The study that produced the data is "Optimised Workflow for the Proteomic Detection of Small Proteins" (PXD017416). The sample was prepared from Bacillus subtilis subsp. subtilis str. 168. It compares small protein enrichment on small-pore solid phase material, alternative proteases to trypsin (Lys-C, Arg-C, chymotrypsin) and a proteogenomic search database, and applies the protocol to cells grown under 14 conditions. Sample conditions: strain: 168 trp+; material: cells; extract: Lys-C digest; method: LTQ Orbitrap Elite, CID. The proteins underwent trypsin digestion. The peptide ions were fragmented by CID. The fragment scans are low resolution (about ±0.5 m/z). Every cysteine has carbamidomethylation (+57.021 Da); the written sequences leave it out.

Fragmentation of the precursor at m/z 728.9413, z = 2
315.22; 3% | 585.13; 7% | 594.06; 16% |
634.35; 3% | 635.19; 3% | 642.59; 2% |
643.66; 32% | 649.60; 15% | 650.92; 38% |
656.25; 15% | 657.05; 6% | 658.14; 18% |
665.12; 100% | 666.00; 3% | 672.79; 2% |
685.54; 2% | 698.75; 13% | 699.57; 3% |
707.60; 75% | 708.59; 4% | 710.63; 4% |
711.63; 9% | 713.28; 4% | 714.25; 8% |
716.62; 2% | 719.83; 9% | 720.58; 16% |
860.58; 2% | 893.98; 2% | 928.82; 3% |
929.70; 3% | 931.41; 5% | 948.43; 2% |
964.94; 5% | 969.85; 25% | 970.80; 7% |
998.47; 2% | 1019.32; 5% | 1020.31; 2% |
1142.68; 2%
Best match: (+43.01)-VPGLVAAFSRIRK (40%)
Neutral mass: 1455.868 Da
Marked peaks:
948.43	y8
658.14	y12++
656.25	b12++
860.58	y7-NH3
931.41	y8-NH3
1142.68	y10-H2O
719.83	p-H2O++